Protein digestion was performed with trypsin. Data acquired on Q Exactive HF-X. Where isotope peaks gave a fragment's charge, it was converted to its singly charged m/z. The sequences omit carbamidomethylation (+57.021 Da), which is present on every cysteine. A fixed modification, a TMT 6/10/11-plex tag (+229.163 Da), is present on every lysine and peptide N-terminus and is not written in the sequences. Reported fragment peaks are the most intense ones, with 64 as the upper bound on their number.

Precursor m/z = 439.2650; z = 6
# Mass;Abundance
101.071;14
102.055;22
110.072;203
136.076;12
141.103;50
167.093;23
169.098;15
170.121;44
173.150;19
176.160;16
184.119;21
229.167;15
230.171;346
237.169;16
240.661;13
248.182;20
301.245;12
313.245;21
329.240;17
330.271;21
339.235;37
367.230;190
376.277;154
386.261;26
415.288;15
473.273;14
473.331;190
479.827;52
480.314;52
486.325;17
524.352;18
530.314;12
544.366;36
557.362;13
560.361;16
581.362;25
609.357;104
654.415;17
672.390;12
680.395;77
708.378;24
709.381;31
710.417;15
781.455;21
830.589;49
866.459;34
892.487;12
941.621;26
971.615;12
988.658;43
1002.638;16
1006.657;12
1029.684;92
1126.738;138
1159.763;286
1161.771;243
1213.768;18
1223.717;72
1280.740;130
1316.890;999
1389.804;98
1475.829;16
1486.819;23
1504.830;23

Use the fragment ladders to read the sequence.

A precursor at m/z 439.2650 with charge 6+ means a neutral mass of 2629.546 Da.

y series | from C-terminus | start H2O + H+ (19.018):
y1 376.277: +357.259 = K(+229.16)
y2 473.331: +97.054 = P
y3 830.589: +357.258 = K(+229.16)
y5 1029.684: +199.095 = a gap that fits A + Q (order open)
y6 1126.738: +97.054 = P
y7 1213.768: +87.030 = S
Whole peptide (MH+) minus the last y ion: 1416.79 = a gap (residues unknown)

Here is the b series, read from the N-terminus and starting from a proton (1.007):
b1 367.230: +366.223 = H with the terminal +229.16
b2 480.314: +113.084 = L/I
b3 609.357: +129.043 = E
b4 680.395: +71.038 = A
b? 866.459: +186.064 = a gap that fits W, or A + D, or E + G (order open)
b? 1223.717: +357.258 = K(+229.16)
b? 1280.740: +57.023 = G
b? 1504.830: +224.090 = a gap that fits H + S (order open)

Across the two ladders, b 1280.740 to the complement of y 1213.768: 137.05 = H

Combined: HLEA[186.064 Da]KGHSP[199.095 Da]KPK. These steps give only the mass of each gap. L is written for L/I.

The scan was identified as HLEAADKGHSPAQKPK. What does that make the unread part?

186.064: AD, 186.064 by calculation
199.095: AQ, 199.096 by calculation
Its calculated mass is 2629.548 Da, and the precursor gives 2629.546.

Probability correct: 0.99
Fragment matches: 101.071 Q immonium | 102.055 E immonium | 110.072 H immonium | 184.119 b1^2+ | 230.171 tag ion | 237.169 y2^2+ | 240.661 b2^2+ | 339.235 a1 | 367.230 b1 | 376.277 y1 | 473.273 b9^3+ | 473.331 y2 | 479.827 y4^2+ | 480.314 b2 | 530.314 int. DKG | 557.362 int. AQK | 581.362 a3 | 609.357 b3 | 654.415 int. PAQK | 680.395 b4 | 830.589 y3 | 866.459 b6 | 892.487 b13-NH3^2+ | 941.621 y4-NH3 | 1029.684 y5 | 1126.738 y6 | 1213.768 y7 | 1223.717 b7 | 1280.740 b8 | 1486.819 b10-H2O | 1504.830 b10